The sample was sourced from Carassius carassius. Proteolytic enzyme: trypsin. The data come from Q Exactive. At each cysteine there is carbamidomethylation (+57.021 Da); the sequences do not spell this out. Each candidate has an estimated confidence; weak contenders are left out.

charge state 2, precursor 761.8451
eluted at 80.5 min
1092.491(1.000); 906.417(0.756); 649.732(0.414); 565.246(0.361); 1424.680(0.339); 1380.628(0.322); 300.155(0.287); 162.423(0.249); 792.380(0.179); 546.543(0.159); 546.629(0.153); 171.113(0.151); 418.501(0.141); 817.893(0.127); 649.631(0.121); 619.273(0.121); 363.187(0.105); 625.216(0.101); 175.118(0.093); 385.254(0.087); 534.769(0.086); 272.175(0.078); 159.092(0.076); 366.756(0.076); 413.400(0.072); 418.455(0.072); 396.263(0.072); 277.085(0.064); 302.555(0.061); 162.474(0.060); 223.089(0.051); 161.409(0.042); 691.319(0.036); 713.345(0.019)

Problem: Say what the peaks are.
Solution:
159.092 → imm. W
171.113 → b2
300.155 → b3
363.187 → y3
565.246 → y5
792.380 → y7
906.417 → y8
1092.491 → y9

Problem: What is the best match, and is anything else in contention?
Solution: LGEMWNNLSDSEK 99%

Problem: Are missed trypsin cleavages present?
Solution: Zero missed sites.